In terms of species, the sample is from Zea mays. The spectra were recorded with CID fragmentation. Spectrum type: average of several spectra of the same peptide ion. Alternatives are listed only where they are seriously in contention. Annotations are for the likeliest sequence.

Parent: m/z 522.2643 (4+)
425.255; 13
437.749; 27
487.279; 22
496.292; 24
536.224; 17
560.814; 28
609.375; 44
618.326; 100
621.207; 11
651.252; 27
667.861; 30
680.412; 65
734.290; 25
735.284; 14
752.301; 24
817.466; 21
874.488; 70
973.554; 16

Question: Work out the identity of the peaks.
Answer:
m/z 425.255: y3
m/z 496.292: y4
m/z 609.375: y5
m/z 680.412: y6
m/z 817.466: y7
m/z 874.488: y8
m/z 437.749: y8²⁺
m/z 973.554: y9
m/z 487.279: y9²⁺
m/z 560.814: y10²⁺
m/z 618.326: y11²⁺
m/z 667.861: y12²⁺
m/z 536.224: b5
m/z 651.252: b6
m/z 752.301: b7
m/z 734.290: b7-H2O
m/z 735.284: b7-H2O 13C

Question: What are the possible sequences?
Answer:
1. YGLSDDTVDFVGHALALHR (0.99)

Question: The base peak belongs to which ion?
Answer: The ion observed at m/z 618.326 is y11²⁺. It represents the last 11 residues (DFVGHALALHR), charge 2+.

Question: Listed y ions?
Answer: y3, y4, y5, y6, y7, y8, y9, y10, y11 and y12.

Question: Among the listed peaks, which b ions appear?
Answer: b5, b6 and b7.